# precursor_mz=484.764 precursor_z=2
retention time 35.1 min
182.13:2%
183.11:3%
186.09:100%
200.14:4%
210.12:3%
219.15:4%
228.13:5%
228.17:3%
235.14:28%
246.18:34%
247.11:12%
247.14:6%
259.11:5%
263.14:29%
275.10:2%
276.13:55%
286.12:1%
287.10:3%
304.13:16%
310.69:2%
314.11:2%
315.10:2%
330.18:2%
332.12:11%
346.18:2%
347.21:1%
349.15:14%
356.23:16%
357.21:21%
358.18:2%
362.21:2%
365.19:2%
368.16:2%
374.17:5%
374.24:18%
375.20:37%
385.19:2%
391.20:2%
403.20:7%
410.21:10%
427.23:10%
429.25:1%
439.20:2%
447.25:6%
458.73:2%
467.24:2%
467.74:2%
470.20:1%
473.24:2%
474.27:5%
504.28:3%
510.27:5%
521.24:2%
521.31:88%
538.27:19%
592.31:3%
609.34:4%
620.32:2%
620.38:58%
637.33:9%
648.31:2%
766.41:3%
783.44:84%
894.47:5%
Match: GQYVFQVK
Match probability: 0.99
Competing matches: none close
Theoretical neutral mass: 967.5127 Da
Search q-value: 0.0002
Protein: Large ribosomal subunit protein uL23 (rplW, Q8KAH4)
Protein's organism: Chlorobaculum tepidum
Observed mass: 967.513 Da
Peak identities:
* 186.09 = b2
* 200.14 = int(QV-CO)
* 219.15 = int(VF-CO)
* 228.13 = int(QV)
* 228.17 = y2-H2O
* 235.14 = int(YV-CO)
* 246.18 = y2
* 247.14 = int(VF)
* 263.14 = int(YV)
* 276.13 = int(FQ)
* 310.69 = y5 2+
* 332.12 = b3-NH3
* 349.15 = b3
* 356.23 = y3-H2O
* 357.21 = y3-NH3
* 374.24 = y3
* 375.20 = int(VFQ)
* 391.20 = int(QYV)
* 410.21 = int(YVF)
* 474.27 = int(VFQV)
* 504.28 = y4-NH3
* 521.31 = y4
* 538.27 = int(QYVF)
* 620.38 = y5
* 766.41 = y6-NH3
* 783.44 = y6
* 894.47 = y7-NH3

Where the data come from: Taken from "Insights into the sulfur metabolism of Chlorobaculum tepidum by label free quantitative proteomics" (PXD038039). Taxonomy: Chlorobaculum tepidum TLS. Sample conditions: material: extracellular sulfur globules; time: 20 hours post incubation. Enzyme: trypsin. Fragmented by HCD.